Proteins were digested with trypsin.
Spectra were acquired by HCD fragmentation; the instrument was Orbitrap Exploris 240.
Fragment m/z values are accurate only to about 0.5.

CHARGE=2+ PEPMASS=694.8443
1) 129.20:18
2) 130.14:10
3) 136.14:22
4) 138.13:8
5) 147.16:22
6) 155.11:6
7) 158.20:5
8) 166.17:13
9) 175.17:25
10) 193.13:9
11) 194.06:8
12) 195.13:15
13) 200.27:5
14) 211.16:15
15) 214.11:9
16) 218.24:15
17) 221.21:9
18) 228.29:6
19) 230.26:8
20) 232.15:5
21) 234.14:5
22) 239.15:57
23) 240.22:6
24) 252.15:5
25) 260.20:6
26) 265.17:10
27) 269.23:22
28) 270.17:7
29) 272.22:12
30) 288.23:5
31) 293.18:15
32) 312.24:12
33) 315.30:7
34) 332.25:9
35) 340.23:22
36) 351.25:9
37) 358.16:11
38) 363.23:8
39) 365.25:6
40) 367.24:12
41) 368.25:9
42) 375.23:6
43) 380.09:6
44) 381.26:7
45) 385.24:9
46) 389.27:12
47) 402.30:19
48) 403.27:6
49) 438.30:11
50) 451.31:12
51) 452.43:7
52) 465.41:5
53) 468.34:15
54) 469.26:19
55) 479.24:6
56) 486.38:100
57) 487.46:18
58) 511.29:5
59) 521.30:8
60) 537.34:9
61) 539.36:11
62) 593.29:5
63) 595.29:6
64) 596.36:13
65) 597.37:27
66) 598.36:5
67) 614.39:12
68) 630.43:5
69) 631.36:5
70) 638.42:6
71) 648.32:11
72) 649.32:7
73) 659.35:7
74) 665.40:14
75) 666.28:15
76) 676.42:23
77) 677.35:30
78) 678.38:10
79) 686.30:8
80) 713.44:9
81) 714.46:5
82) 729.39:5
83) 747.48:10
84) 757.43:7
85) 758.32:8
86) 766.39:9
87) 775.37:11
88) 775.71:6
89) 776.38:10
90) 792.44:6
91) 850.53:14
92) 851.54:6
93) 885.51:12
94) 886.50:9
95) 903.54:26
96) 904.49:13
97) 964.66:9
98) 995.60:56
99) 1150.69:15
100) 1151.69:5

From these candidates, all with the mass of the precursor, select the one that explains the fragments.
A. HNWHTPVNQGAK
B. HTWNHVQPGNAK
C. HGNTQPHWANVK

Candidate B. Matched b and y ions by option: 7 for A, 16 for B and 5 for C.

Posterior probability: 99%
Peak annotations: y1 147.16 | y2 218.24 | y3 332.25 | y4 389.27 | y5 486.38 | y6 614.39 | y7 713.44 | y8 850.53 | y9 964.66 | y10 1150.69 | b2 239.15 | b4 539.36 | b5 676.42 | b6 775.37 | b7 903.54 | y1-H2O 129.20 | y2-H2O 200.27 | y3-NH3 315.30 | y5-H2O 468.34 | y6-NH3 597.37 | b2-H2O 221.21 | b4-H2O 521.30 | b5-NH3 659.35 | b6-H2O 757.43 | b7-H2O 885.51 | a2 211.16 | a4 511.29 | a5 648.32 | a6 747.48 | y5 isotope 487.46 | y6-NH3 isotope 598.36 | y7 isotope 714.46 | y8 isotope 851.54 | b7 isotope 904.49 | y10 isotope 1151.69